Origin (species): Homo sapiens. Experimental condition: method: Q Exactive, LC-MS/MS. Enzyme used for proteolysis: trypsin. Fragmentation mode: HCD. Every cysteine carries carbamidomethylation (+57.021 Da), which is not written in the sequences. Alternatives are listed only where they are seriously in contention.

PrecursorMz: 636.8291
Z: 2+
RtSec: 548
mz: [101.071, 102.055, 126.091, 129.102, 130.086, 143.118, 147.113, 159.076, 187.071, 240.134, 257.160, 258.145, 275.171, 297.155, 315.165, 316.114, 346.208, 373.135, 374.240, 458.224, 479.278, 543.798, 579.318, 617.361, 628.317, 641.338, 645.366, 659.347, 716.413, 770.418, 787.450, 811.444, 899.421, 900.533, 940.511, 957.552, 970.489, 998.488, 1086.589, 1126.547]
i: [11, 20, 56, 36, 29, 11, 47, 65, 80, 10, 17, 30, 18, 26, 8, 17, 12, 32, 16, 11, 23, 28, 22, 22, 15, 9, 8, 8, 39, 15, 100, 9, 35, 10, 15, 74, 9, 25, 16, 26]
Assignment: DAEGLAARDVQK
P(correct): 0.99
Modifications: none | Molecular formula: C52H89N17O20 | Mass error: -2.6 ppm | Explained intensity: 70% | Cleavages seen: 8 of 11 | Protein: Integrator complex subunit 4 (INTS4, Q96HW7) | Observed mass: 1271.644 Da
Labelled peaks: imm Q (101.071), imm E (102.055), y1-H2O (129.102), y1-NH3 (130.086), y1 (147.113), a2 (159.076), b2 (187.071), y2-H2O (257.160), y2-NH3 (258.145), y2 (275.171), b3 (316.114), b4 (373.135), y3 (374.240), y9^2 (479.278), y10^2 (543.798), y11^2 (579.318), parent-NH3^2 (628.317), y5 (645.366), y7-NH3 (770.418), b9 (899.421), y8 (900.533), y9-NH3 (940.511), y9 (957.552), a10 (970.489), b10 (998.488), y10 (1086.589), b11 (1126.547)